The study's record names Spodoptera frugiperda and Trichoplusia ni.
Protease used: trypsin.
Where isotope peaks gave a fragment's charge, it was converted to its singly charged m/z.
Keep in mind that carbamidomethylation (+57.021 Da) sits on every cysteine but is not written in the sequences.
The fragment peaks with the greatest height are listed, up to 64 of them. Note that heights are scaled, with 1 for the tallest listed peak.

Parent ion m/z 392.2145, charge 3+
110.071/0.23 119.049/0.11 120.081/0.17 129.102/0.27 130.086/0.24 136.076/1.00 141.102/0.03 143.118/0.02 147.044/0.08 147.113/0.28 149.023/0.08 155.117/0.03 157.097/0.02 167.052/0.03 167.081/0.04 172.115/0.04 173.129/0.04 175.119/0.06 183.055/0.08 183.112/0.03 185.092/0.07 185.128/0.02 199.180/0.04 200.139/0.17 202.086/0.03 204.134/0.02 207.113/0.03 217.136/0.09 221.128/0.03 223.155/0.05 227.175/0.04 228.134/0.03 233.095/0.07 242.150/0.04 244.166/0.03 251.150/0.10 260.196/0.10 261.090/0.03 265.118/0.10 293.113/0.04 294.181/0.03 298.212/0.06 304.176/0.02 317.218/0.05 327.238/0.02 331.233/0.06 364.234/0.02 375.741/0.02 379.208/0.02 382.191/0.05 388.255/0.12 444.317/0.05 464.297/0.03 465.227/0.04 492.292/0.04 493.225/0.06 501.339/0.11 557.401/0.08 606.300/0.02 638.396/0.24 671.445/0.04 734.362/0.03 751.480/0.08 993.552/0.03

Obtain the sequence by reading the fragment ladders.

Neutral mass 1173.622 Da (precursor m/z 392.2145, 3+).

y series (read from the C-terminus; start 19.018, water plus a proton):
y1 147.113: +128.095 = K
y2 260.196: +113.083 = L/I
y3 317.218: +57.022 = G
y4 388.255: +71.037 = A
y5 501.339: +113.084 = L/I
y6 638.396: +137.057 = H
y7 751.480: +113.084 = L/I
Last y -> MH+ (whole peptide): 423.15 = an open gap

Together the steps give [gap 423.15]LHLAGLK, with each open stretch written as its mass. Leu and Ile weigh the same, so both are written L.

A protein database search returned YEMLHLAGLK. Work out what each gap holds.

423.15 = YEM (calculated 423.146)
Total: 1173.622 Da calculated, 1173.622 Da from the precursor.

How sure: very strong, 99%
Assignments:
y1+	147.113
y2+	260.196
y3+	317.218
y4+	388.255
y5+	501.339
y6+	638.396
y7+	751.480
b2+	293.113
y1-H2O+	129.102
y1-NH3+	130.086
y9-H2O+	993.552
a2+	265.118
LA internal	185.128
LH-CO internal	223.155
EM-CO internal	233.095
LAG internal	242.150
LH internal	251.150
EM internal	261.090
LHL internal	364.234
HLAG internal	379.208
MLH internal	382.191
imm H	110.071
imm Y	136.076